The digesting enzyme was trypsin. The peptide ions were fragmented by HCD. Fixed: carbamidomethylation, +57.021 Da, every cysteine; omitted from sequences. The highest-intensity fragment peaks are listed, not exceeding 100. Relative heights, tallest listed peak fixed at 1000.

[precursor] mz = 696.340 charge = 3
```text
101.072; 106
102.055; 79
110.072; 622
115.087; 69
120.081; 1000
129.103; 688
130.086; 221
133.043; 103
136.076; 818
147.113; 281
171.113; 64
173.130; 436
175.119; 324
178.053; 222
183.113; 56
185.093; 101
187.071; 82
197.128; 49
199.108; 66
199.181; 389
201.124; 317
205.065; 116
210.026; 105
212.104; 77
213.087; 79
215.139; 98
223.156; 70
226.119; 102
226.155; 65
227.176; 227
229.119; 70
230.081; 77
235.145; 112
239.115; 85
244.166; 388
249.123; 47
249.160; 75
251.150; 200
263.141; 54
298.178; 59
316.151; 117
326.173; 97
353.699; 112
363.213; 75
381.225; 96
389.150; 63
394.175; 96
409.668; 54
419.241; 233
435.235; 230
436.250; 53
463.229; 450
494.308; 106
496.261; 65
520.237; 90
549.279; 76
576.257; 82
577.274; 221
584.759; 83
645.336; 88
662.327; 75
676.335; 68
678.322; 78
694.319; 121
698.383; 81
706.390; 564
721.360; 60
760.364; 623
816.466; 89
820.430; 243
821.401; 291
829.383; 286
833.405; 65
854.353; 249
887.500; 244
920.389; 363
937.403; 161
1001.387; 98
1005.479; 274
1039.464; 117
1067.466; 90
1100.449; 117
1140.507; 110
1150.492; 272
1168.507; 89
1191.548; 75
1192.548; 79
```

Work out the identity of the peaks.
imm F = 120.081 | imm Y = 136.076 | y1-H2O = 129.103 | b6 = 760.364 | imm H = 110.072 | y6 = 706.390 | int. PDLH = 463.229 | int. TV-CO = 173.130 | y2 = 244.166 | b7 = 920.389 | int. TV = 201.124 | y1 = 147.113 | b9-H2O = 1150.492 | y7 = 820.430 | b3 = 419.241 | y1-NH3 = 130.086 | int. LH = 251.150 | a8 = 1039.464 | a2 = 235.145 | y6^2+ = 353.699 | y4 = 494.308 | imm C(cam) = 133.043 | int. PD-CO = 185.093 | int. PDL = 326.173 | y3 = 381.225 | b8 = 1067.466 | b9 = 1168.507 | b5 = 645.336 | b9^2+ = 584.759 | int. PD = 213.087 | imm E = 102.055 | int. NP = 212.104 | y3-H2O = 363.213 | int. DL = 229.119 | int. LH-CO = 223.156 | y2-H2O = 226.155 | int. TV-H2O = 183.113 | b2 = 263.141 | int. FT = 249.123

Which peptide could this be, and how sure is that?
VYRPEDCFTVNPDLHPK (very high)

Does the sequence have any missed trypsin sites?
Missed cleavages: none.

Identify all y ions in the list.
y1, y2, y3, y4, y6 and y7.

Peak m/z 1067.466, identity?
m/z 1067.466 is assigned as b8, that is, the first 8 residues (VYRPEDCF), charge 1+.